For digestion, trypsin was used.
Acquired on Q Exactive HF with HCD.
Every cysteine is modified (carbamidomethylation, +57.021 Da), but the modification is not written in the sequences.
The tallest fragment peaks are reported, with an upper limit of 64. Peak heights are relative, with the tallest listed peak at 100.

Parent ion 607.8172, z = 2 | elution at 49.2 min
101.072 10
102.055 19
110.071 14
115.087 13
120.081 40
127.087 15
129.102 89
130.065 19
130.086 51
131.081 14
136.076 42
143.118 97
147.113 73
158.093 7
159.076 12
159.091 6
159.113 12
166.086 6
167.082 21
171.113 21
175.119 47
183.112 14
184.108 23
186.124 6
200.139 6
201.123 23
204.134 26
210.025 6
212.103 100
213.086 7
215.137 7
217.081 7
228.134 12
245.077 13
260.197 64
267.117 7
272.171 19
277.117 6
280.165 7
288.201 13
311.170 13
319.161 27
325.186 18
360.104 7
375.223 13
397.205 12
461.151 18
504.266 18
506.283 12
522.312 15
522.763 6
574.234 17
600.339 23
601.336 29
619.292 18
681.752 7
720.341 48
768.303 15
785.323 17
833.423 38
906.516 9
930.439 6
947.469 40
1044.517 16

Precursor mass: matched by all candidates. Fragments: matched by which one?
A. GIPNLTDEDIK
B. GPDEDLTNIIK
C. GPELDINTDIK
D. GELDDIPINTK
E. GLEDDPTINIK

The answer is A, GIPNLTDEDIK.

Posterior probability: 99%
Identified fragments: 143.118 -> a(2) | 129.102 -> y(1)-H2O | 147.113 -> y(1) | 260.197 -> y(2) | 130.086 -> y(1)-NH3 | 720.341 -> y(6) | 947.469 -> y(8) | 833.423 -> y(7) | 171.113 -> b(2) | 102.055 -> Imm-E | 504.266 -> y(4) | 619.292 -> y(5) | 325.186 -> int IPN | 461.151 -> int TDED | 1044.517 -> y(9) | 375.223 -> y(3) | 360.104 -> int DED | 522.763 -> y(9)++ | 930.439 -> y(8)-NH3